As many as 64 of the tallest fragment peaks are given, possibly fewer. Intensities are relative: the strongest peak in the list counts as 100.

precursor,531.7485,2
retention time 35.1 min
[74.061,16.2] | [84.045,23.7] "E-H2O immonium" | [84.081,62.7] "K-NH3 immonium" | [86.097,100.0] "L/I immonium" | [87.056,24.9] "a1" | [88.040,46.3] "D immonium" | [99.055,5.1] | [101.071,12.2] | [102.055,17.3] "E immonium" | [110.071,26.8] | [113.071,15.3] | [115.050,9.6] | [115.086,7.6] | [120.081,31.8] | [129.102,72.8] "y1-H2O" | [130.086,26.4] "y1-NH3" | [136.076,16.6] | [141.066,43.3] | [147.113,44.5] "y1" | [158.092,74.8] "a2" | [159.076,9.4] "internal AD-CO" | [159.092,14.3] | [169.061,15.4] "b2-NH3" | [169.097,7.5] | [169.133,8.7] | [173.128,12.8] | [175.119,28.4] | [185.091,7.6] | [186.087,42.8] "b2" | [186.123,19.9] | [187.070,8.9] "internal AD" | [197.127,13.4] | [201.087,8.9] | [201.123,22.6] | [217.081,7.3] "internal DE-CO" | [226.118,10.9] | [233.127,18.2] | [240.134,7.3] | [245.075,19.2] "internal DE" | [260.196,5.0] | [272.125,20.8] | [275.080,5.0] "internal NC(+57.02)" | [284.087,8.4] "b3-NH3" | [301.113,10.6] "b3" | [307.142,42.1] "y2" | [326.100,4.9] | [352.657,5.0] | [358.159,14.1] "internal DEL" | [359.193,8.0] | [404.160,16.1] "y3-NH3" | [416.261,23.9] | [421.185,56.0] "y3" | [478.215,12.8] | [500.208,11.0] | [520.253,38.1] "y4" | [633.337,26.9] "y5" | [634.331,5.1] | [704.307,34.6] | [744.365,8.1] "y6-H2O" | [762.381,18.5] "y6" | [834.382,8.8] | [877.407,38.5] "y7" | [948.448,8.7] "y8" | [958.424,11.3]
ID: NADELVNC(+57.02)K
How sure: secure, 99%
Formula: C42H71N13O17S | Precursor error: +1.2 ppm | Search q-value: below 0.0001 | Stretches of unproven order: none

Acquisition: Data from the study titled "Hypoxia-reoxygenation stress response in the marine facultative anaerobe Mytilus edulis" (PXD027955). The sample was prepared from Mytilus edulis. Sample details: material: digestive gland mitochondria; extract: phosphoprotein enrichment; treatment: hypoxia-reoxygenation (10 min anoxia, 15 min reoxygenation). Cleaved with trypsin. The measurements were made on Q Exactive.